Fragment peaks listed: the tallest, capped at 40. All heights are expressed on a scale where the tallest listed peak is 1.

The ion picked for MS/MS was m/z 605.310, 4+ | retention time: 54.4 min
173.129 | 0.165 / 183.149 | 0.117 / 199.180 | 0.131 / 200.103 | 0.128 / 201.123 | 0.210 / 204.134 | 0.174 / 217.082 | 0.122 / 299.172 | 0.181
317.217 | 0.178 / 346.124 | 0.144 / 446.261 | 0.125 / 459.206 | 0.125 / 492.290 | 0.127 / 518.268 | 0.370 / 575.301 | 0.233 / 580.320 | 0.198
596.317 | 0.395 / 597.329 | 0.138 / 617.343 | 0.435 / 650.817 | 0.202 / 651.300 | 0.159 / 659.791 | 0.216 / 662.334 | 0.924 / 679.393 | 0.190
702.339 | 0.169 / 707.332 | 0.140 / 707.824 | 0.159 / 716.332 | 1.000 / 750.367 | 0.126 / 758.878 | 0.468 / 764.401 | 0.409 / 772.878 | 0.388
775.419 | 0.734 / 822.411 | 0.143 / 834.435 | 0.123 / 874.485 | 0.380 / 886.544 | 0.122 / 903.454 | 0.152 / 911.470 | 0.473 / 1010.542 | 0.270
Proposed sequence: LSNADIHGVHSENGLVLSEELGK
Match confidence: highly likely, 90%
PTMs: none
Elemental formula: C103H168N30O37
Calculated monoisotopic mass: 2417.2187 Da
Matched intensity: 51%
Bond coverage: 10 of 22
Taxon: Mus musculus
Neutral mass: 2417.211 Da
Stretches of unproven order: L1-S2, N3-H7, G8-G14, G22-K23
Explained peaks: y2 +GK = 204.134; y3 +L = 317.217; y4 +E = 446.261; y5 +E = 575.301; y6 +S = 662.334; y7 +L = 775.419; y8 +V = 874.485; y16++ = 834.435; b2 +LS = 201.123; b14++ = 716.332; b15++ +L = 772.878; b16++ +V = 822.411; b14-H2O++ = 707.332; b14-NH3++ = 707.824; a2 = 173.129; internal SE = 217.082; internal SEE = 346.124; internal LSEE = 459.206

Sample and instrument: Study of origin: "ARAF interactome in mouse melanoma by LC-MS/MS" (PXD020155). The sample analysed here came from Mus musculus. Sample conditions: strain: NRAS-mutated mouse melanoma cells; material: cultured melanoma cells; medium: HAM F-12 with 10% fetal bovine serum; extract: anti-ARAF immunoprecipitation, on-bead tryptic digest. Peptides were produced with trypsin as the protease. Which instrument and fragmentation? Q Exactive HF-X and HCD.